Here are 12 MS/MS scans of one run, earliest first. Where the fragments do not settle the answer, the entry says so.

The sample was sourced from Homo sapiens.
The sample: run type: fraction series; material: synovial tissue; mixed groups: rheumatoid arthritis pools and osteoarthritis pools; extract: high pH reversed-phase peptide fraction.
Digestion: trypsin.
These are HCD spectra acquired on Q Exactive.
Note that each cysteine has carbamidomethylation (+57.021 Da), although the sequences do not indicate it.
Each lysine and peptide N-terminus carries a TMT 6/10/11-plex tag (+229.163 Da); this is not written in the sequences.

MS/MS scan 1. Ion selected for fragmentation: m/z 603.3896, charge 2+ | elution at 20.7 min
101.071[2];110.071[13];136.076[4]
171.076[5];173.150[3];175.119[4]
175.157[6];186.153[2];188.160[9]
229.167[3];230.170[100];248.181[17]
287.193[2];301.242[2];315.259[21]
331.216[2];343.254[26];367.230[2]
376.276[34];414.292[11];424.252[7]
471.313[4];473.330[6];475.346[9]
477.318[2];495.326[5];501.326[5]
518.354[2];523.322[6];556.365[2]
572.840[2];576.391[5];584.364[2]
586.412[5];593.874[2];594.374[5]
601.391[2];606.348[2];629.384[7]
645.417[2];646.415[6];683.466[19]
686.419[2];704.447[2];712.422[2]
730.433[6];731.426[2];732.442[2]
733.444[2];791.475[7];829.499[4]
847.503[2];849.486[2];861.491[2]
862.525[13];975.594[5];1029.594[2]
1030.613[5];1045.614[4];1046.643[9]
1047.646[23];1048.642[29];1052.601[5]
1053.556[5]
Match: IASQLSK as its M+1 isotope
Confidence: fairly confident, 95%
Also possible: n/a
Modified residues: only the fixed ones | Bonds covered: 5 of 6
What each peak is: 376.276 = y1 | 576.391 = y3 | 704.447 = y4 | 791.475 = y5 | 862.525 = y6 | 343.254 = b1 | 414.292 = b2 | 501.326 = b3 | 629.384 = b4 | 829.499 = b6 | 315.259 = a1 | 473.330 = a3 | 601.391 = a4 | 593.874 = parent-H2O++ | 594.374 = parent-NH3++ | 101.071 = imm(Q) | 230.170 = whole tag

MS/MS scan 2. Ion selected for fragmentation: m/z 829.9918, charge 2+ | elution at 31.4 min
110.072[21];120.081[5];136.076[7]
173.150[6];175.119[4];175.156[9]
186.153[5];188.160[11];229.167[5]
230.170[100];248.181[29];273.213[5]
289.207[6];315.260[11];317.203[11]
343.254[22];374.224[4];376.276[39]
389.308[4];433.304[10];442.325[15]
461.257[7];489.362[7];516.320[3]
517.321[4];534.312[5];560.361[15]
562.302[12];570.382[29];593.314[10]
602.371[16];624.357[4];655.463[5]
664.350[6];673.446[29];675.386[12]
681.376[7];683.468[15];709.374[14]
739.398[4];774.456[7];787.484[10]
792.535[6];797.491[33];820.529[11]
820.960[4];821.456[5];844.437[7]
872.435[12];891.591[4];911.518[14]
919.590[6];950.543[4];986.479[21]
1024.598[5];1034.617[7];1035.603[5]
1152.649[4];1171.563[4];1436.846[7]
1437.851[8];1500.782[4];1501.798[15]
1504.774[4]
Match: LVQIHVDTM[+15.9949]K as its M+1 isotope
Confidence: confident, 99%
Also possible: n/a
Modified residues: oxidation on M9 | Bonds covered: 8 of 9
What each peak is: 376.276 = y1 | 624.357 = y3 | 739.398 = y4 | 343.254 = b1 | 442.325 = b2 | 570.382 = b3 | 683.468 = b4 | 820.529 = b5 | 919.590 = b6 | 1034.617 = b7 | 560.361 = y3-CH4SO | 675.386 = y4-CH4SO | 774.456 = y5-CH4SO | 911.518 = y6-CH4SO | 1024.598 = y7-CH4SO | 315.260 = a1 | 792.535 = a5 | 797.491 = parent-CH4SO++ | 820.960 = parent-NH3++ | 110.072 = imm(H) | 230.170 = whole tag | 821.456 = parent-NH3++ 13C

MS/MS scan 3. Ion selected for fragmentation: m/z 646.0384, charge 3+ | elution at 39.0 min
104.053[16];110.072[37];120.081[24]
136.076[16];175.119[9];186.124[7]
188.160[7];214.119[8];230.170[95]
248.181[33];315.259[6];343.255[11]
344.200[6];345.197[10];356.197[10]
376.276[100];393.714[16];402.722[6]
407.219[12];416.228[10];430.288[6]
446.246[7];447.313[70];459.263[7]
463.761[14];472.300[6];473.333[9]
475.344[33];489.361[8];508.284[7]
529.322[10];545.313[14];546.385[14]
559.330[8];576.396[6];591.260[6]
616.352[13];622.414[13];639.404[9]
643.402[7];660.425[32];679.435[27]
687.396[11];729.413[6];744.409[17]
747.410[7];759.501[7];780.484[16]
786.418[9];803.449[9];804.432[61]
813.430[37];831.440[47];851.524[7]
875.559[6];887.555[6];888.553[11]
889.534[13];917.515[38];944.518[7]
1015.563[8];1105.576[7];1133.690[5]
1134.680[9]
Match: DTVTTGLMGAVNVAK as its M+1 isotope
Confidence: confident, 99%
Also possible: n/a
Modified residues: only the fixed ones | Bonds covered: 13 of 14
What each peak is: 376.276 = y1 | 447.313 = y2 | 546.385 = y3 | 660.425 = y4 | 759.501 = y5 | 887.555 = y7 | 345.197 = b1 | 446.246 = b2 | 545.313 = b3 | 747.410 = b5 | 804.432 = b6 | 917.515 = b7 | 1105.576 = b9 | 430.288 = y2-NH3 | 643.402 = y4-NH3 | 687.396 = y12-NH3++ | 786.418 = b6-H2O | 104.053 = imm(M) | 230.170 = whole tag | 888.553 = y7 13C

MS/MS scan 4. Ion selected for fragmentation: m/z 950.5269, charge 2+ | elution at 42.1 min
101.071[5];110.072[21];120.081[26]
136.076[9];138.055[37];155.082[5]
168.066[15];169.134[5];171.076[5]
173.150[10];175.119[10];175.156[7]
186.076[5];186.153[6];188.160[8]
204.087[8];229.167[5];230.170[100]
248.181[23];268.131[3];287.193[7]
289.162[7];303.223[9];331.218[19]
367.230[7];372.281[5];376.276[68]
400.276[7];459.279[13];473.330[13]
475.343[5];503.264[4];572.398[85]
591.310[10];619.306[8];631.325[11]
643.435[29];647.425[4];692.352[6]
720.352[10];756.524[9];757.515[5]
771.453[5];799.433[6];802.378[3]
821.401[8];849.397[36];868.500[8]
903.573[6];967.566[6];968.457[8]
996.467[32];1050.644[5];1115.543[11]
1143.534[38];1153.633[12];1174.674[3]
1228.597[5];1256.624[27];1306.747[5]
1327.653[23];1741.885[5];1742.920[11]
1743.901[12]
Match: TQCTEFFLAPVK as its M+1 isotope
Confidence: confident, 99%
Also possible: n/a
Modified residues: only the fixed ones | Bonds covered: 11 of 11
What each peak is: 376.276 = y1 | 475.343 = y2 | 572.398 = y3 | 643.435 = y4 | 756.524 = y5 | 1050.644 = y7 | 331.218 = b1 | 459.279 = b2 | 619.306 = b3 | 720.352 = b4 | 849.397 = b5 | 996.467 = b6 | 1143.534 = b7 | 1256.624 = b8 | 1327.653 = b9 | 303.223 = a1 | 591.310 = a3 | 821.401 = a5 | 1115.543 = a7 | 101.071 = imm(Q) | 120.081 = imm(F) | 230.170 = whole tag

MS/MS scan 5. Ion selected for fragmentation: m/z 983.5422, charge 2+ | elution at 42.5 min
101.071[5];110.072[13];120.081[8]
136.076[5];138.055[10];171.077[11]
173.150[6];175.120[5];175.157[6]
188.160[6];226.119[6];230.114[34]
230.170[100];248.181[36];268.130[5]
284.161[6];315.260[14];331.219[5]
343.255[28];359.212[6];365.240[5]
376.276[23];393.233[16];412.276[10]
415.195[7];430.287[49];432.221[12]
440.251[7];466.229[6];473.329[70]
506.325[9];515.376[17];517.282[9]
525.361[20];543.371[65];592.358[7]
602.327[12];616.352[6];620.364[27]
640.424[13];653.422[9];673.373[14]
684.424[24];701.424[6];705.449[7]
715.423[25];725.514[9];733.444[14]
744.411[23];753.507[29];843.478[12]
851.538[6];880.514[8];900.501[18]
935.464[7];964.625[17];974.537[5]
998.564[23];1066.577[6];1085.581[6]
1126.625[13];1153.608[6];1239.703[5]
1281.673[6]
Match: YLNIFGESQPNPK as its M+1 isotope
Confidence: fairly confident, 85%
Also possible: n/a
Modified residues: only the fixed ones | Bonds covered: 10 of 12
What each peak is: 376.276 = y1 | 473.329 = y2 | 684.424 = y4 | 1085.581 = y8 | 673.373 = y10++ | 393.233 = b1 | 506.325 = b2 | 620.364 = b3 | 733.444 = b4 | 880.514 = b5 | 1066.577 = b7 | 1153.608 = b8 | 1281.673 = b9 | 365.240 = a1 | 592.358 = a3 | 705.449 = a4 | 974.537 = parent-NH3++ | 432.221 = internal NIFG | 101.071 = imm(Q) | 120.081 = imm(F) | 136.076 = imm(Y) | 230.170 = whole tag

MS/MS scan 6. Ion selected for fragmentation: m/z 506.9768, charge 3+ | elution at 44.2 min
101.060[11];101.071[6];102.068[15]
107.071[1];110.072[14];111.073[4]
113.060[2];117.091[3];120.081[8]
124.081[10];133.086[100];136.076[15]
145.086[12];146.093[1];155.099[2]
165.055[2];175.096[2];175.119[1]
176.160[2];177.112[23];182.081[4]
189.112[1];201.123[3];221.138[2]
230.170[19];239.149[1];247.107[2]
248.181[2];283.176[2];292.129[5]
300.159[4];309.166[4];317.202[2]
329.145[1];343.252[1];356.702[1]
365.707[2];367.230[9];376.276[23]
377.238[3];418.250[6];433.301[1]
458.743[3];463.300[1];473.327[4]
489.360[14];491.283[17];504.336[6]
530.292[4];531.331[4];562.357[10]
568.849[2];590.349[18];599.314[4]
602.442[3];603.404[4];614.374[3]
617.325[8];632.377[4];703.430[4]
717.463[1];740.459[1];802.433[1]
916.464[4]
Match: HYSLADLLK as its M+1 isotope
Confidence: confident, 99%
Also possible: n/a
Modified residues: only the fixed ones | Bonds covered: 8 of 8
What each peak is: 376.276 = y1 | 489.360 = y2 | 602.442 = y3 | 717.463 = y4 | 367.230 = b1 | 530.292 = b2 | 617.325 = b3 | 309.166 = b3++ | 365.707 = b4++ | 916.464 = b6 | 458.743 = b6++ | 599.314 = b3-H2O | 300.159 = b3-H2O++ | 356.702 = b4-H2O++ | 110.072 = imm(H) | 136.076 = imm(Y) | 230.170 = whole tag

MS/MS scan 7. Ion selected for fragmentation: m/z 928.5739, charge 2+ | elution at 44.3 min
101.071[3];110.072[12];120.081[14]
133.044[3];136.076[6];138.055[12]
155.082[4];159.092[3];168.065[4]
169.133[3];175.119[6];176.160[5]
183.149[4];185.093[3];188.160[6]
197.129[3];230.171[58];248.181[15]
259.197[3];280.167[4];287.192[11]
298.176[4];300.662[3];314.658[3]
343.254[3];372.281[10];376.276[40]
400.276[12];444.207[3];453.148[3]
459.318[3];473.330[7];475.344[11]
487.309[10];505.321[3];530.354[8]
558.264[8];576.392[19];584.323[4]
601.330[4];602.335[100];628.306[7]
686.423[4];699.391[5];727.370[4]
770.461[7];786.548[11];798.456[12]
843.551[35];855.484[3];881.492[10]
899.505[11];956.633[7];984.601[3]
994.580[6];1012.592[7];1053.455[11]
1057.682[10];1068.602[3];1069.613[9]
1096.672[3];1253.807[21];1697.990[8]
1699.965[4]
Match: GLSDPVTIGPITVK as its M+1 isotope
Confidence: confident, 99%
Also possible: n/a
Modified residues: only the fixed ones | Bonds covered: 12 of 13
What each peak is: 376.276 = y1 | 475.344 = y2 | 576.392 = y3 | 843.551 = y6 | 956.633 = y7 | 1057.682 = y8 | 1253.807 = y10 | 287.192 = b1 | 400.276 = b2 | 487.309 = b3 | 602.335 = b4 | 699.391 = b5 | 798.456 = b6 | 899.505 = b7 | 1012.592 = b8 | 1069.613 = b9 | 584.323 = b4-H2O | 881.492 = b7-H2O | 994.580 = b8-H2O | 259.197 = a1 | 372.281 = a2 | 459.318 = a3 | 770.461 = a6 | 155.082 = internal GP | 169.133 = internal PV-CO | 197.129 = internal PV | 280.167 = internal PVT-H2O | 298.176 = internal PVT | 230.171 = whole tag

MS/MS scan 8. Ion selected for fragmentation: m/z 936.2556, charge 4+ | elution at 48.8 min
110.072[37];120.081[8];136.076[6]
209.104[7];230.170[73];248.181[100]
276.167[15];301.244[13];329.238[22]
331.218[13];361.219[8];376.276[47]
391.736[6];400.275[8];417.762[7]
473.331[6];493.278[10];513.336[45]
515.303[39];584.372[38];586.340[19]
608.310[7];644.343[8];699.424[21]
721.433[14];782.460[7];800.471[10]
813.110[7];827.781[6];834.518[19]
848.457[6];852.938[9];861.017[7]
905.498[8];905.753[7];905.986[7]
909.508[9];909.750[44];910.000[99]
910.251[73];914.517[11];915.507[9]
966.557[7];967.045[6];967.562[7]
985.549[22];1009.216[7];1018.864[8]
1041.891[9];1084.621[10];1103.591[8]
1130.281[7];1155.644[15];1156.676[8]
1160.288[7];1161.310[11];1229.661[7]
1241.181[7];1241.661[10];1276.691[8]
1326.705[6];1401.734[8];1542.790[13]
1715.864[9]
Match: VADALTNAVAHVDDM[+15.9949]PNALSALSDLHAHKLR as its M+2 isotope
Confidence: leaning, 65%
Also possible: VADALTNAVAHVDDMP[+15.9949]NALSALSDLHAHKLR as its M+2 isotope - doubtful, 15%
These differ only in where the modification sits.
What each peak is for the leading candidate: 329.238 = b1 | 400.275 = b2 | 515.303 = b3 | 586.340 = b4 | 699.424 = b5 | 800.471 = b6 | 914.517 = b7 | 985.549 = b8 | 1084.621 = b9 | 782.460 = b6-H2O | 301.244 = a1 | 110.072 = imm(H) | 230.170 = whole tag

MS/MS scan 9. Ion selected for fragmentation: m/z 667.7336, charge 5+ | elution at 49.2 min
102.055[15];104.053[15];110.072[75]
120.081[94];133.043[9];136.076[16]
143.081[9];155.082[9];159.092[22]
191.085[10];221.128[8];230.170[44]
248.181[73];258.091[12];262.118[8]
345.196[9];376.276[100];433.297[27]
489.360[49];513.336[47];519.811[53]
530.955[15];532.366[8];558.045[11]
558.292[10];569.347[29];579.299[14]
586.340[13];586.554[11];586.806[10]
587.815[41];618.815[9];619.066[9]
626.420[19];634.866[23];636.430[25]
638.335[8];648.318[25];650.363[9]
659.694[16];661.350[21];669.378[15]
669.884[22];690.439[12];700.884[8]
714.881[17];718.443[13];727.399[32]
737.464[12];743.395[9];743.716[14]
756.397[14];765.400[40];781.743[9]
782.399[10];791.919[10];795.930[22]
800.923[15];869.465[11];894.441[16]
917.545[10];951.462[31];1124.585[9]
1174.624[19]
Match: DFSSVEGVSMEPGTFNVFPCYQLHK as its M+1 isotope
Confidence: fairly confident, 85%
Also possible: n/a
Modified residues: only the fixed ones | Bonds covered: 11 of 24
What each peak is: 376.276 = y1 | 513.336 = y2 | 626.420 = y3 | 917.545 = y5 | 1174.624 = y7 | 587.815 = y7++ | 661.350 = y8++ | 345.196 = b1 | 579.299 = b3 | 765.400 = b5 | 894.441 = b6 | 951.462 = b7 | 648.318 = b4-H2O | 155.082 = internal PG | 258.091 = internal PC | 262.118 = internal FN | 102.055 = imm(E) | 104.053 = imm(M) | 110.072 = imm(H) | 120.081 = imm(F) | 133.043 = imm(C(cam)) | 136.076 = imm(Y) | 230.170 = whole tag

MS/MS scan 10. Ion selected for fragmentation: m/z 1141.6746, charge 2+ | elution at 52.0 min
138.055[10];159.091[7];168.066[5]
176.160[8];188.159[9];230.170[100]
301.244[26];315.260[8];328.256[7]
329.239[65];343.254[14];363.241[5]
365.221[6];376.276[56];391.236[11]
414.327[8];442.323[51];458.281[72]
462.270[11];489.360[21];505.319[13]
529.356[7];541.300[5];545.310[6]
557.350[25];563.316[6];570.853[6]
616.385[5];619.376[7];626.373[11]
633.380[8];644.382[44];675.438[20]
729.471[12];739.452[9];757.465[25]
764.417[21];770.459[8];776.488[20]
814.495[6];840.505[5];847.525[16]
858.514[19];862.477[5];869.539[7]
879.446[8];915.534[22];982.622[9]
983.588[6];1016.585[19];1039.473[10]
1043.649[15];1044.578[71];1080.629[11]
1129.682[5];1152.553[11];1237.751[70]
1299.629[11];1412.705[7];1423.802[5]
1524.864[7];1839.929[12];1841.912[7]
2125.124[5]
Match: LDVSITGEPPPVATWLK as its M+1 isotope
Confidence: fairly confident, 90%
Also possible: n/a
Modified residues: only the fixed ones | Bonds covered: 15 of 16
What each peak is: 376.276 = y1 | 489.360 = y2 | 675.438 = y3 | 776.488 = y4 | 847.525 = y5 | 1043.649 = y7 | 570.853 = y8++ | 1237.751 = y9 | 619.376 = y9++ | 1524.864 = y12 | 343.254 = b1 | 458.281 = b2 | 557.350 = b3 | 644.382 = b4 | 757.465 = b5 | 858.514 = b6 | 915.534 = b7 | 1044.578 = b8 | 626.373 = b4-H2O | 739.452 = b5-H2O | 840.505 = b6-H2O | 315.260 = a1 | 529.356 = a3 | 616.385 = a4 | 729.471 = a5 | 1016.585 = a8 | 365.221 = internal PPVA | 391.236 = internal PPPV | 462.270 = internal PPPVA | 563.316 = internal PPPVAT | 159.091 = imm(W) | 230.170 = whole tag

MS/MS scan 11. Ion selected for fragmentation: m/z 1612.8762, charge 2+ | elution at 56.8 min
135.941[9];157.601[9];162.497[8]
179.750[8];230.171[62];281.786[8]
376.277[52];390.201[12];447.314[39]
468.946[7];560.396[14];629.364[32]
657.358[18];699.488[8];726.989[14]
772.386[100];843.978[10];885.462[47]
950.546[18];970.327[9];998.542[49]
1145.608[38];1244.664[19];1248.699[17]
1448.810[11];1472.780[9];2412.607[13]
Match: CGPIDLLFVLDSSESIGLQNFEIAK as its M+1 isotope
Confidence: confident, 99%
Also possible: n/a
Modified residues: only the fixed ones | Bonds covered: 14 of 24
What each peak is: 376.277 = y1 | 447.314 = y2 | 560.396 = y3 | 950.546 = y6 | 1248.699 = y9 | 1448.810 = y11 | 390.201 = b1 | 657.358 = b4 | 772.386 = b5 | 885.462 = b6 | 998.542 = b7 | 1145.608 = b8 | 1244.664 = b9 | 1472.780 = b11 | 629.364 = a4 | 230.171 = whole tag

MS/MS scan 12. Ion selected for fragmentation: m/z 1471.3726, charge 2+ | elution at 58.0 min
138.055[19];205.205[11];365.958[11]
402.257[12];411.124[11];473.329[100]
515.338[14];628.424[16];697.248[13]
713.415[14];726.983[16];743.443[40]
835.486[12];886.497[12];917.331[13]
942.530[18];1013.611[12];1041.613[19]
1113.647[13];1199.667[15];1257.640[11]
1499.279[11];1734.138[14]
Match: TALLDAAGVASLLTTAEVVVTEIPK as its M+1 isotope
Confidence: fairly confident, 90%
Also possible: n/a
Modified residues: only the fixed ones | Bonds covered: 8 of 24
What each peak is: 473.329 = y2 | 402.257 = b2 | 515.338 = b3 | 628.424 = b4 | 743.443 = b5 | 942.530 = b8 | 1041.613 = b9 | 1199.667 = b11 | 1013.611 = a9